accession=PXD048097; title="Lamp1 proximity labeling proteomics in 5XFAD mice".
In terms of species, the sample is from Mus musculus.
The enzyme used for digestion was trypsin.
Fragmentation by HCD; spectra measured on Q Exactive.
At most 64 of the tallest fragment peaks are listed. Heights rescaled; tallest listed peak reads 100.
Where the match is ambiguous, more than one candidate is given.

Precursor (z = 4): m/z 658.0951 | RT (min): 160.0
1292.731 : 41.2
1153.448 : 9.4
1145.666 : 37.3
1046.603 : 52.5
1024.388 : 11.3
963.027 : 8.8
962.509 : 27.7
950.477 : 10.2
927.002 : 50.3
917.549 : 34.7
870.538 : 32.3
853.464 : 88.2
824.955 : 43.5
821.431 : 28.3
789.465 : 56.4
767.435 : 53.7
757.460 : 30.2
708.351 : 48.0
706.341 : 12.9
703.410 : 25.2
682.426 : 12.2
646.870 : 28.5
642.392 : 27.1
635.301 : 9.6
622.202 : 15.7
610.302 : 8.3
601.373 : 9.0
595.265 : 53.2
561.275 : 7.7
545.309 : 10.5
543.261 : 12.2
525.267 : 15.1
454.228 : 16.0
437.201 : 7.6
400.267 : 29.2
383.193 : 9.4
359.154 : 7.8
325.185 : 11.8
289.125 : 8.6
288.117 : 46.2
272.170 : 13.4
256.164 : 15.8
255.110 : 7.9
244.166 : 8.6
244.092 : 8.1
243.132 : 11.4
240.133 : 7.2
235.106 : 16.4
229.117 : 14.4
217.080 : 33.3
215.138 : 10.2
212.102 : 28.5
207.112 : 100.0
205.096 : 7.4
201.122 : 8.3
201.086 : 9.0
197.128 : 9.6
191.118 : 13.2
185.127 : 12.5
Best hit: AYSEALAAFGN[Deamidated]GALFVEKFIEKPR [98%]
Modifications: deamidation on N11
Molecular formula: C123H185N29O35
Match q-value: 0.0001
Precursor neutral mass: 2628.351 Da
Labelled peaks: 185.127 = internal AL | 201.086 = internal EA | 201.122 = internal VE-CO | 205.096 = internal FG | 207.112 = a2 | 215.138 = internal IE-CO | 217.080 = internal SE | 229.117 = internal VE | 235.106 = b2 | 243.132 = internal IE | 244.092 = internal N[Deamidated]GA | 256.164 = internal ALA | 272.170 = y2 | 288.117 = internal SEA | 400.267 = y3 | 635.301 = b6 | 642.392 = y5 | 646.870 = y10^2 | 703.410 = y11^2 | 706.341 = b7 | 767.435 = y13^2 | 789.465 = y6 | 824.955 = y14^2 | 853.464 = y15^2 | 917.549 = y7 | 927.002 = y16^2 | 962.509 = y17^2 | 1046.603 = y8 | 1145.666 = y9 | 1292.731 = y10